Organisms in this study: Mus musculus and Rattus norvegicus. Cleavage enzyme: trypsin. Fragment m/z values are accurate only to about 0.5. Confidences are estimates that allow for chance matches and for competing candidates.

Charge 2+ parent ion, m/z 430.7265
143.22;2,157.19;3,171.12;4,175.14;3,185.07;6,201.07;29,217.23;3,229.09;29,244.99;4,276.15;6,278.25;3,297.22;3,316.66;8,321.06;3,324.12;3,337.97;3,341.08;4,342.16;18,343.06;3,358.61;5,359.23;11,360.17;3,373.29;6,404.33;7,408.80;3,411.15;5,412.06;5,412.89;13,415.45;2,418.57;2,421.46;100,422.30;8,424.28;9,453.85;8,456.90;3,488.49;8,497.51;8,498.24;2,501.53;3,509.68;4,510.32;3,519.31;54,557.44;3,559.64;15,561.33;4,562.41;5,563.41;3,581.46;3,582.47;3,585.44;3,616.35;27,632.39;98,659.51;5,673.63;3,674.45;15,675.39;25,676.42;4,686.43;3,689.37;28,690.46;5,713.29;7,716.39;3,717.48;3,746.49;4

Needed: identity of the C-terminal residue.
R = arginine.

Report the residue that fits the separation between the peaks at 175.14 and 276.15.
Peak-to-peak difference 101.01; matches threonine (T), residue mass 101.05.

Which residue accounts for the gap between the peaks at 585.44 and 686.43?
The gap is 100.99, which matches threonine (T), residue mass 101.05.

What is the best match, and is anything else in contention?
1) DLLDQTR - very strong

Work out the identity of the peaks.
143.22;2 ?,157.19;3 ?,171.12;4 ?,175.14;3 y1,185.07;6 ?,201.07;29 a2,217.23;3 ?,229.09;29 b2,244.99;4 ?,276.15;6 y2,278.25;3 ?,297.22;3 ?,316.66;8 ?,321.06;3 ?,324.12;3 b3-H2O,337.97;3 ?,341.08;4 ?,342.16;18 b3,343.06;3 ?,358.61;5 ?,359.23;11 ?,360.17;3 ?,373.29;6 ?,404.33;7 y3,408.80;3 ?,411.15;5 ?,412.06;5 ?,412.89;13 ?,415.45;2 ?,418.57;2 ?,421.46;100 p-H2O(2+),422.30;8 ?,424.28;9 ?,453.85;8 ?,456.90;3 ?,488.49;8 ?,497.51;8 ?,498.24;2 ?,501.53;3 ?,509.68;4 ?,510.32;3 ?,519.31;54 y4,557.44;3 ?,559.64;15 ?,561.33;4 ?,562.41;5 ?,563.41;3 ?,581.46;3 ?,582.47;3 ?,585.44;3 b5,616.35;27 ?,632.39;98 y5,659.51;5 ?,673.63;3 ?,674.45;15 ?,675.39;25 ?,676.42;4 ?,686.43;3 b6,689.37;28 ?,690.46;5 ?,713.29;7 ?,716.39;3 ?,717.48;3 ?,746.49;4 ?

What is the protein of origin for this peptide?
Short transient receptor potential channel 4 (Trpc4, Q9QUQ5, Mus musculus), residues 254 to 260; number of other genes with the same peptide: 1.